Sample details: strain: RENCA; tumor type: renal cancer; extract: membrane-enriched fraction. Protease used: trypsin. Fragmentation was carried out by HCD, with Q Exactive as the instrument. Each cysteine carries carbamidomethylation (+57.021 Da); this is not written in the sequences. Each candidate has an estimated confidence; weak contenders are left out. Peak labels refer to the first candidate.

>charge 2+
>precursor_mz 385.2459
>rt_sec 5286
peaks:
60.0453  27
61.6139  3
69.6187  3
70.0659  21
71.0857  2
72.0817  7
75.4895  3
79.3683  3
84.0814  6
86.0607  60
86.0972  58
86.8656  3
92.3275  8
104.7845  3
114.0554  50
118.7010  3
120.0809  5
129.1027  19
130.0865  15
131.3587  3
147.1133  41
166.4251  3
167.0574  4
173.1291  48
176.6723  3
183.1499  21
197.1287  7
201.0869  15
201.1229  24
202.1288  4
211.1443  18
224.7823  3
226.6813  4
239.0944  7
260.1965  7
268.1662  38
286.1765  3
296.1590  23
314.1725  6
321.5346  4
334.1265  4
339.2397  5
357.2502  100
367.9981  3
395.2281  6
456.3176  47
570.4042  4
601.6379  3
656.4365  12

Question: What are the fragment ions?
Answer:
147.1133  y1 +K
260.1965  y2 +L
357.2502  y3 +P
456.3176  y4 +V
656.4365  y6 +SL
114.0554  b1 +(ac)-A
201.0869  b2 +S
314.1725  b3 +L
129.1027  y1-H2O
130.0865  y1-NH3
339.2397  y3-H2O
296.1590  b3-H2O
395.2281  b4-H2O
86.0607  a1
286.1765  a3
173.1291  internal SL-CO
183.1499  internal PL-CO
197.1287  internal VP
201.1229  internal SL
211.1443  internal PL
60.0453  imm S
70.0659  imm P
72.0817  imm V
84.0814  imm K-NH3
86.0972  imm L/I
202.1288  internal SL isotope

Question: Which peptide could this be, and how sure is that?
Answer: (ac)-ASLVPLK 99%